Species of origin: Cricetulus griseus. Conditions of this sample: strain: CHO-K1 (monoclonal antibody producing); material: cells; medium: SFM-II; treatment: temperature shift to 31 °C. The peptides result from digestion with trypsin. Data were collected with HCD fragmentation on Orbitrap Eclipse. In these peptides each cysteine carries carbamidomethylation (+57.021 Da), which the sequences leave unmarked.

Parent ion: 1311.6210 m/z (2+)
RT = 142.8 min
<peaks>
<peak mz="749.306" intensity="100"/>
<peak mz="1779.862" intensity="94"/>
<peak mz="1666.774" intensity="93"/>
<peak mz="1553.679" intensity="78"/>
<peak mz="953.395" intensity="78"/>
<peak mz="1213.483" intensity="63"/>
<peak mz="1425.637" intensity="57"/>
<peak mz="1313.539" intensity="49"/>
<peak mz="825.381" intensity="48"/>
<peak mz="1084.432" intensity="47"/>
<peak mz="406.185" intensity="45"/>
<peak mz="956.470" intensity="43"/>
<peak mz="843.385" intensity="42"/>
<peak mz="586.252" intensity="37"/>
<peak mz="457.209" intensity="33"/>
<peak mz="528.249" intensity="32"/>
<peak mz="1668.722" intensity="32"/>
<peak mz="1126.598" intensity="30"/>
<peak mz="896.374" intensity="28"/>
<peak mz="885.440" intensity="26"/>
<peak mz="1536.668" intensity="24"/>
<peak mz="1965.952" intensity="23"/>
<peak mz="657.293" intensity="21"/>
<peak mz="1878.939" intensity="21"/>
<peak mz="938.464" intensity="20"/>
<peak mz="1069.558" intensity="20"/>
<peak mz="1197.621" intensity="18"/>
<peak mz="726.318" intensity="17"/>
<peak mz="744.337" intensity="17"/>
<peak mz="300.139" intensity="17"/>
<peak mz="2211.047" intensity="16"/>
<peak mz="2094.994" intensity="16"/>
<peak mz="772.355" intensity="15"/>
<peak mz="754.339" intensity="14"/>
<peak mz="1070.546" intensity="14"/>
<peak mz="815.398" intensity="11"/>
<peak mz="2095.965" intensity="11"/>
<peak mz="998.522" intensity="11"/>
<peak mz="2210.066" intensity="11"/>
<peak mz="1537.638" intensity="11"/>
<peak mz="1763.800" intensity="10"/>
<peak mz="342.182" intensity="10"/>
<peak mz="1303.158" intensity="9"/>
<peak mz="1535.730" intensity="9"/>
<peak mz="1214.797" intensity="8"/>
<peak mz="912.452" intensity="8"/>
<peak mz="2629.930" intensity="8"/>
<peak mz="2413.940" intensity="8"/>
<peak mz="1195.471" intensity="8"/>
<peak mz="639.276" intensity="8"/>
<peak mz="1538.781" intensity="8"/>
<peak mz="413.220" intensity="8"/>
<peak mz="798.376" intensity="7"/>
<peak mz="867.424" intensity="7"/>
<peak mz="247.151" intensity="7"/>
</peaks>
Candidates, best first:
1. APMLDESVIIQLVEMGFPMDACR [0.99]
Modified residues: only the fixed ones; Elemental formula: C113H184N28O35S4; Explained intensity: 79%; Bond coverage: 15 of 22; Precursor neutral mass: 2621.227 Da
Peaks accounted for: y3 = 406.185, y6 = 749.306, y7 = 896.374, y8 = 953.395, y9 = 1084.432, y10 = 1213.483, y12 = 1425.637, y13 = 1553.679, y14 = 1666.774, y15 = 1779.862, y16 = 1878.939, y17 = 1965.952, y18 = 2094.994, y19 = 2210.066, b3 = 300.139, b4 = 413.220, b5 = 528.249, b6 = 657.293, b7 = 744.337, b8 = 843.385, b9 = 956.470, b10 = 1069.558, b11 = 1197.621, y10-H2O = 1195.471, y13-NH3 = 1536.668, b6-H2O = 639.276, b7-H2O = 726.318, b8-H2O = 825.381, b9-H2O = 938.464, a8 = 815.398, internal PML = 342.182, internal PMLD = 457.209, internal PMLDE = 586.252